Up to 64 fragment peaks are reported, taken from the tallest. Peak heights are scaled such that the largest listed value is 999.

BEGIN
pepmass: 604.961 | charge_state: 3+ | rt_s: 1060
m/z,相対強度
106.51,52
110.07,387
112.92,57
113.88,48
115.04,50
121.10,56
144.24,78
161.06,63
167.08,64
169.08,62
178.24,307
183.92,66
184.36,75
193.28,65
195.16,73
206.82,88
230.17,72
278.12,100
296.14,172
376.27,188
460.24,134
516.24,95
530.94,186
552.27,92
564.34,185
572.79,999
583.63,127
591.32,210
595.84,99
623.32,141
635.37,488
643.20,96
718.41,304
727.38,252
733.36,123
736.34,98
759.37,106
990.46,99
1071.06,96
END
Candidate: SAHGTNPASAHM(ox)AGMK(tmt) (99%)
Mods: oxidation on M12 and a TMT 6/10/11-plex tag on K16; Calculated mass: 1811.8610 Da; Intensity explained: 52%; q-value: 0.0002; Protein: Glycine cleavage system P protein (GLDC, A0ABI7X759); Measured neutral mass: 1811.861 Da
Explained peaks:
ion	m/z
imm(H)	110.07
whole tag	230.17
b3-H2O	278.12
b3	296.14
y1	376.27
y6²⁺	460.24
b11²⁺	516.24
y14³⁺	552.27
y3	564.34
prec-CH4SO³⁺	583.63
y10-CH4SO²⁺	591.32
y10²⁺	623.32
y4	635.37
y5-CH4SO	718.41
y13-CH4SO²⁺	727.38
b8	736.34
y13²⁺	759.37

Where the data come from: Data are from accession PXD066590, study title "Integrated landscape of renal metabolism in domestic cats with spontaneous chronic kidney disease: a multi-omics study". Sample from Felis catus. The enzyme used for digestion was trypsin. Measurements were performed with Orbitrap Fusion Lumos as the instrument.